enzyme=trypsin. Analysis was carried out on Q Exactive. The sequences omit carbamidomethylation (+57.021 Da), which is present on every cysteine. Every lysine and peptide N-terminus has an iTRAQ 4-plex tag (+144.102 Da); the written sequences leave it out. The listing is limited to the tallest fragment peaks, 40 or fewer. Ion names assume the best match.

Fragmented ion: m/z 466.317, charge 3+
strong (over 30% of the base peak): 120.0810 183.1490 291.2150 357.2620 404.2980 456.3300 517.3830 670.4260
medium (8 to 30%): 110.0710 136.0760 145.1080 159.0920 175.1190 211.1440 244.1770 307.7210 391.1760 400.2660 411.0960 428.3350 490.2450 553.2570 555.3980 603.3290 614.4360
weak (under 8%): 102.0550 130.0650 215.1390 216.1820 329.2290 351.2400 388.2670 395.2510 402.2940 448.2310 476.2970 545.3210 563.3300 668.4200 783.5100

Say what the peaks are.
{"291.2150": "y1", "404.2980": "y2", "517.3830": "y3", "614.4360": "y4", "307.7210": "y4++", "244.1770": "b1", "357.2620": "b2", "456.3300": "b3", "555.3980": "b4", "670.4260": "b5", "783.5100": "b6", "216.1820": "a1", "428.3350": "a3", "183.1490": "LP-CO internal", "211.1440": "LP internal", "145.1080": "whole tag"}

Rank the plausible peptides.
#1 VLVVDLPILK: very strong

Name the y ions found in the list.
y1, y2, y3 and y4.